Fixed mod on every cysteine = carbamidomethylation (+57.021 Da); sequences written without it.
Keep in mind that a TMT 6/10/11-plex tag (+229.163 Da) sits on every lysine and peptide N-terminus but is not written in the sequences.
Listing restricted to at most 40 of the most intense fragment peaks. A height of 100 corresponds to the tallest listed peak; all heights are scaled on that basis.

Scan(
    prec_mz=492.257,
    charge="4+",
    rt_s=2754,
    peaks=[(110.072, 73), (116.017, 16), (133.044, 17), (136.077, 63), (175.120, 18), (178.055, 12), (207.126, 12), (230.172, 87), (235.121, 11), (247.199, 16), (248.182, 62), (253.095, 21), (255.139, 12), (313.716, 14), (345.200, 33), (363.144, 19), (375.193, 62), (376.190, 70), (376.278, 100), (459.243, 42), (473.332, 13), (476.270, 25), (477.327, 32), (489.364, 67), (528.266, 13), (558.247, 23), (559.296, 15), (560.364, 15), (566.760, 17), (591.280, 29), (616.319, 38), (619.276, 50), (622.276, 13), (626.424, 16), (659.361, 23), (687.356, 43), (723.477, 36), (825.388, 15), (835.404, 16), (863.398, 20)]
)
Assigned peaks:
376.28: y1 +K
489.36: y2 +L
626.42: y3 +H
313.72: y3(2+)
723.48: y4 +P
345.20: b1 +D
459.24: b2 +N
619.28: b3 +C
863.40: b5 +PF
558.25: b7(2+) +HD
622.28: b8(2+) +Q
591.28: a3
835.40: a5
207.13: int. PH-CO
235.12: int. PH
253.10: int. HD
110.07: immonium H
133.04: immonium C(cam)
230.17: tag ion
ID: DNCPFHDQPHLK
Match confidence: very strong
Next best: nothing close
Modifications: only the fixed ones
Elemental formula: C81[13C]8H134N22[15N]2O24S
Theoretical neutral mass: 1964.9933 Da
Bonds covered: 9 of 11
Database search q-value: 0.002
From protein: Cystatin-C (CST3, P01034)
Taxon: Homo sapiens
Measured neutral mass: 1964.999 Da
Cleavage: one end was not made by the enzyme
Residues the ladder does not order: P4-F5, H6-D7

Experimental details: The study's record names Homo sapiens and Rattus norvegicus. The study compares proteomes of wild type and Mecp2 knockout rat cortex, hippocampus and cerebrospinal fluid at postnatal day 25, cerebrospinal fluid of Rett syndrome patients before and after recombinant IGF-1 treatment, and LUHMES neurons carrying Mecp2 knockout or disease-associated point mutations. Tissue and cell samples were TMT-labelled; cerebrospinal fluid was measured label-free. Only two TMT pooled runs are deposited here. The proteins underwent trypsin digestion. MS/MS on Orbitrap Fusion Lumos, fragmentation by HCD.